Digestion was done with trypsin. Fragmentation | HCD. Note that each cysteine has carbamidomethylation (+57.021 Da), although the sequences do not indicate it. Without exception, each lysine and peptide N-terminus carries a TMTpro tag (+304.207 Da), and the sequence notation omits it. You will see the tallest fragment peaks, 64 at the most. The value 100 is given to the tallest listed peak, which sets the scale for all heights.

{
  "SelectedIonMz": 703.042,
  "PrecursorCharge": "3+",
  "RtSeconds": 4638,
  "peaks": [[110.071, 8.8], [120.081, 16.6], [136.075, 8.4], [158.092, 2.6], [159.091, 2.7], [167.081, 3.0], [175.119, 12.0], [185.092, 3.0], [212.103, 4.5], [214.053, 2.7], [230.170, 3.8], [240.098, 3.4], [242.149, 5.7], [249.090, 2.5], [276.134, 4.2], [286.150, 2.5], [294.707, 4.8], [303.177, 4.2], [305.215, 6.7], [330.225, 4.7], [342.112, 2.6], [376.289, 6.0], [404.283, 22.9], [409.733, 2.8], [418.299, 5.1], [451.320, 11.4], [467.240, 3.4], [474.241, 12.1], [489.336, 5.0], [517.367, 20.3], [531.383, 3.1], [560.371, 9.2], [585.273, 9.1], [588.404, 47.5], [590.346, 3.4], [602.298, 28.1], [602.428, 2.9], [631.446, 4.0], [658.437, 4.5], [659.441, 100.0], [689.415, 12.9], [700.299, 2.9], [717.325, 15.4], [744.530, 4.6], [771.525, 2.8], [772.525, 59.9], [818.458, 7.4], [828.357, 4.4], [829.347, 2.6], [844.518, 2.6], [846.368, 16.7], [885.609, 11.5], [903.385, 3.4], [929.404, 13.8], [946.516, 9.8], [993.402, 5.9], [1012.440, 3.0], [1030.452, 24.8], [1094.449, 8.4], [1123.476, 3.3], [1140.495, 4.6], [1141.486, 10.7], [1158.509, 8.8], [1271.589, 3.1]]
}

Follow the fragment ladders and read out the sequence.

The precursor sits at m/z 703.042 with charge 3+, so the neutral mass is 2106.104 Da.

Start at 19.018 (water plus a proton) and follow the y series from the C-terminus:
y1 175.119: +156.101 = R
y2 303.177: +128.058 = Q
y4 474.241: +171.064 = possibly G + N
y5 602.298: +128.057 = Q
y6 717.325: +115.027 = D
y7 846.368: +129.043 = E
y8 993.402: +147.034 = M(+15.99)
y9 1094.449: +101.047 = T
Remainder from the last y ion to MH+: 1012.66 = a gap (residues unknown)

Series: b; read from: N-terminus; start: a proton (1.007):
b1 404.283: +403.276 = V with the terminal +304.21
b2 517.367: +113.084 = L/I
b3 588.404: +71.037 = A
b4 659.441: +71.037 = A
b5 772.525: +113.084 = L/I
b6 885.609: +113.084 = L/I

Given the precursor mass, the b ion at 885.609 and the y ion at 1094.449 break bonds that are 128.06 apart: Q

That gives VLAALLQTM[Oxidation]EDQ(171.064 Da)QR; these steps do not settle the rest. Mass does not tell L from I, so L stands for either.

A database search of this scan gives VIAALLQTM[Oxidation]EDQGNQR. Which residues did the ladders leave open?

GN accounts for the 171.064 gap (calc. 171.064).
Calculated mass 2106.106 Da; observed 2106.104 Da.

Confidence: very high
Explained peaks:
y1-NH3: 158.092
y1: 175.119
int(LQ): 242.149
int(TM[Oxidation]): 249.090
y2-NH3: 286.150
y2: 303.177
intact tag: 305.215
a1: 376.289
b1: 404.283
y4: 474.241
b2: 517.367
y5-NH3: 585.273
b3: 588.404
y5: 602.298
a4: 631.446
b4: 659.441
y6-NH3: 700.299
y6: 717.325
a5: 744.530
b5: 772.525
y7-H2O: 828.357
y7-NH3: 829.347
y7: 846.368
b6: 885.609
y8-CH4SO: 929.404
y8: 993.402
y9-CH4SO: 1030.452
y9: 1094.449
y10-CH4SO: 1158.509
y11-CH4SO: 1271.589